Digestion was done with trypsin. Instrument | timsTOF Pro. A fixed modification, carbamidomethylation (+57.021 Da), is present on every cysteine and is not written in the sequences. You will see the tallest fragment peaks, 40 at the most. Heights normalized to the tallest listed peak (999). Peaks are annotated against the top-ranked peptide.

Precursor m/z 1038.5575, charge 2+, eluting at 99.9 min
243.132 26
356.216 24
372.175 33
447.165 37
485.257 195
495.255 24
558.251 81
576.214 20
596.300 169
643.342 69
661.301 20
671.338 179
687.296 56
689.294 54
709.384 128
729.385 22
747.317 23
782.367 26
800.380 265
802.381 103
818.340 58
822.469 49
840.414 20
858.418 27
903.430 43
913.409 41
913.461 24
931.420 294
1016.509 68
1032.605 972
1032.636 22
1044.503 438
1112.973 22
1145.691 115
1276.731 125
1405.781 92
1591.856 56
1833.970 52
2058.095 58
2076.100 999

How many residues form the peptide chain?
Peptide length = 17 residues.

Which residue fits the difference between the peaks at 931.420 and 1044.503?
The spacing of 113.083 matches leucine or isoleucine (L/I), whose residue mass is 113.084.

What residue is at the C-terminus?
Residue: lysine (K).

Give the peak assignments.
* 243.13 = b2
* 356.22 = b3
* 372.18 = int. ELE
* 447.17 = int. WEM
* 485.26 = b4
* 495.26 = y4
* 558.25 = int. ELEW
* 576.21 = int. EWEM
* 596.30 = y5
* 643.34 = a5
* 671.34 = b5
* 709.38 = y6
* 782.37 = b6-H2O
* 800.38 = b6
* 822.47 = y7
* 903.43 = a7
* 913.41 = b7-H2O
* 931.42 = b7
* 1016.51 = a8
* 1032.61 = y9
* 1044.50 = b8
* 1145.69 = y10
* 1276.73 = y11
* 1405.78 = y12
* 1591.86 = y13
* 1833.97 = y15
* 2076.10 = precursor

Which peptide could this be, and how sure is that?
LELEWEMLPILITNYAK
Confidence: 0.99
Next best: none close

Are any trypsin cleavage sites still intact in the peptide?
Count: 0.

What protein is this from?
Vitellogenin 2 (LOC109046983, A0A8C1RVD0, Cyprinus carpio), residues 1252 to 1268 (shared; other genes: 1).